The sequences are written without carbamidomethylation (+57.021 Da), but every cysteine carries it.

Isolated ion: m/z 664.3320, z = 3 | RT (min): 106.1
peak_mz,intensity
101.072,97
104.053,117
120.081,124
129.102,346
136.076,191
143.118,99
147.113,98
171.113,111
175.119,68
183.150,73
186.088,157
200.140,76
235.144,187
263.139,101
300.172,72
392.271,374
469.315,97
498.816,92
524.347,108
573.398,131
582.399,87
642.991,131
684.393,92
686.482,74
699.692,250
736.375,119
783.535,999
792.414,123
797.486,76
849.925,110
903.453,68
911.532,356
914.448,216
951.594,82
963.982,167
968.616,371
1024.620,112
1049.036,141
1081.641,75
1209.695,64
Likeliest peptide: YVLWVDDDFLFSDKTK [60%]
Fragment matches: 147.11: y1+; 914.45: y15++; 263.14: b2+; 129.10: y1-H2O+; 235.14: a2+; 120.08: F immonium; 136.08: Y immonium

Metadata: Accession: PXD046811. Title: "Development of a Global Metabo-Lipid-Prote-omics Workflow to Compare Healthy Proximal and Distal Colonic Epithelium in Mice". The sample derives from Mus musculus. Recorded for this sample: genotype: wild type; health: healthy. Proteolytic enzyme: trypsin. Recorded with HCD fragmentation (instrument: Q Exactive HF-X).